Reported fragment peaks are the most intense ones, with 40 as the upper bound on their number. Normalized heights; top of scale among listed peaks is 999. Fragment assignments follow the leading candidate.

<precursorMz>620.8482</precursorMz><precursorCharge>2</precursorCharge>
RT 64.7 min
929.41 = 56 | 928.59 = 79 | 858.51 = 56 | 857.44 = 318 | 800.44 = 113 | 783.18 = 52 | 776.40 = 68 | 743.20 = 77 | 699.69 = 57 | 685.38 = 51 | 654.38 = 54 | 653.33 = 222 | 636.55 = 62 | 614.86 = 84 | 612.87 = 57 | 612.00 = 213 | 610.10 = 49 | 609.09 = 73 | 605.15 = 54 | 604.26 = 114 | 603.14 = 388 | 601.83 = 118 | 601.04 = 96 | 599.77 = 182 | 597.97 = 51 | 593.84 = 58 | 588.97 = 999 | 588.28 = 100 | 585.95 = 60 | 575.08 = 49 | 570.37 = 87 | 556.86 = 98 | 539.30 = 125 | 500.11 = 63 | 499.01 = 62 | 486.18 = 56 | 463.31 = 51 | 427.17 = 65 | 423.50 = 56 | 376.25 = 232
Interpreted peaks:
857.44 → y5
376.25 → y1
653.33 → y3
612.00 → precursor-H2O(2+)
539.30 → y2
800.44 → y4
588.28 → b7
570.37 → b7-H2O
928.59 → y6
858.51 → y5 13C
929.41 → y6 13C
654.38 → y3 13C
685.38 → b8-NH3
Likeliest peptide: LGAAAGFNYK[TMT6plex] [0.99]
Molecular formula: C55[13C]4H90N13[15N]O15
Theoretical neutral mass: 1239.6815 Da
Matched intensity: 35%
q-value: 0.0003
Protein: Quinone oxidoreductase PIG3 (TP53I3, Q53FA7)
Order not fixed by the main ion series: L1-A4

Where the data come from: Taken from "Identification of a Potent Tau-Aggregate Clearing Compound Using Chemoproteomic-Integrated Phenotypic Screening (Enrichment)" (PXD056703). Species of origin: Homo sapiens. Proteolytic enzyme: trypsin. MS2 spectra: CID, acquired on Orbitrap Fusion Lumos. Low-resolution MS/MS; allow 0.5 m/z on fragment masses.